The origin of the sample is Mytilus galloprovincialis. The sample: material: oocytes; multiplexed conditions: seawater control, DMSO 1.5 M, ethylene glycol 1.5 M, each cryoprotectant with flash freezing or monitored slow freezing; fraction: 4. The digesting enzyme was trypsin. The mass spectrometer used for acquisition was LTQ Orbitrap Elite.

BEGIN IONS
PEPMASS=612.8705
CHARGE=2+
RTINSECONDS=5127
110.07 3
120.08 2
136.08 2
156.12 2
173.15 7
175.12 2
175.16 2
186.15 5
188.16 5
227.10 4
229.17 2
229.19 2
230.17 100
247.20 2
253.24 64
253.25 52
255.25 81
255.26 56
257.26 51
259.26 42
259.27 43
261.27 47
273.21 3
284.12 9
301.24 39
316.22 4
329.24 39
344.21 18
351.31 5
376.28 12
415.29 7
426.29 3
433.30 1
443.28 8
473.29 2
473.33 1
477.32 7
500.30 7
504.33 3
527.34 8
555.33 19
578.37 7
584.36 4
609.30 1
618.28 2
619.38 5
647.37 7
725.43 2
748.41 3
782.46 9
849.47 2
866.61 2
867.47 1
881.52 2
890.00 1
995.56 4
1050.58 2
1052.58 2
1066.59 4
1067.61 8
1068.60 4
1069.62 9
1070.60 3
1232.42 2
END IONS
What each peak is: {"376.28": "y1", "477.32": "y2", "578.37": "y3", "725.43": "y4", "782.46": "y5", "881.52": "y6", "344.21": "b1", "443.28": "b2", "500.30": "b3", "647.37": "b4", "748.41": "b5", "849.47": "b6", "316.22": "a1", "415.29": "a2", "619.38": "a4", "120.08": "F immonium", "230.17": "whole tag"}
Possible sequences: {"(tmt)-NVGFTTK(tmt)": "90%"}
Elemental formula: C50[13C]8H95N11[15N]2O15; Monoisotopic mass: 1223.7280 Da; Bonds covered: 6 of 6; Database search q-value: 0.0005; Species: Mytilus galloprovincialis; Measured neutral mass: 1223.726 Da; Stretches of unproven order: none